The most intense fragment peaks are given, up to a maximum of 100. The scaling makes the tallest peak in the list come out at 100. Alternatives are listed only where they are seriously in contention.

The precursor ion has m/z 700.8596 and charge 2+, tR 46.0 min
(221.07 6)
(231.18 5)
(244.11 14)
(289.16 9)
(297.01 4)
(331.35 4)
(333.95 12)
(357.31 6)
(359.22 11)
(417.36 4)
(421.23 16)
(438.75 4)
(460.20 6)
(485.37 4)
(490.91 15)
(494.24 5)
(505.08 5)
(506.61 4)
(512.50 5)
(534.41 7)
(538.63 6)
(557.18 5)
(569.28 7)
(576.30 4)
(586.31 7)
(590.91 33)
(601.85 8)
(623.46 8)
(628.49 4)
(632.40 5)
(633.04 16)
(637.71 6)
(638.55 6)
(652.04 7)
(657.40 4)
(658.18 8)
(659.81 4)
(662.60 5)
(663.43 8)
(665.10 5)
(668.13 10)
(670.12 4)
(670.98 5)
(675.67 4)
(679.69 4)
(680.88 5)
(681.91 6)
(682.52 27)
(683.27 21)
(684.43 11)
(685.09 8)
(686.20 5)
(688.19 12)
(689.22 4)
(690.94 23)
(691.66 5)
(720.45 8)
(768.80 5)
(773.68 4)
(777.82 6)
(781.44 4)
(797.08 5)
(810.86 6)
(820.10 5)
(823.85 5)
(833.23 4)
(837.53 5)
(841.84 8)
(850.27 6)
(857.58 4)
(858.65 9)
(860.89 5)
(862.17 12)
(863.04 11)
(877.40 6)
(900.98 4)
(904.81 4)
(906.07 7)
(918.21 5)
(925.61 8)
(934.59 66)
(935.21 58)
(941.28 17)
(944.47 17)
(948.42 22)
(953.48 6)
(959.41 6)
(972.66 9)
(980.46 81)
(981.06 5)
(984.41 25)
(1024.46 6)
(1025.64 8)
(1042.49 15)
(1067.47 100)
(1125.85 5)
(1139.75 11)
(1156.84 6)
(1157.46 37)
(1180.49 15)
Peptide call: GYISPYFLTDPK (confidence 99%)
Modified residues: none
Molecular formula: C68H97N13O19
Monoisotopic mass: 1399.7024 Da
Mass error: +1.6 ppm
Matched intensity: 36%
Bond coverage: 7 of 11
Observed mass: 1399.705 Da
Stretches of unproven order: G1-Y2, P5-Y6, F7-L8, P11-K12
Peaks accounted for: 221.07 is b2 | 244.11 is y2 | 333.95 is b3 | 359.22 is y3 | 421.23 is b4 | 460.20 is y4 | 490.91 is y8(2+) | 590.91 is y10(2+) | 663.43 is y11-H2O(2+) or b6-H2O | 720.45 is y6 | 941.28 is b8 | 980.46 is y8 | 1024.46 is b9-H2O | 1042.49 is b9 | 1067.47 is y9 | 1157.46 is b10 | 1180.49 is y10

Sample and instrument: Proteins were digested with trypsin. Fragmentation: CID. Fragment masses are of low resolution, good to about 0.5 m/z.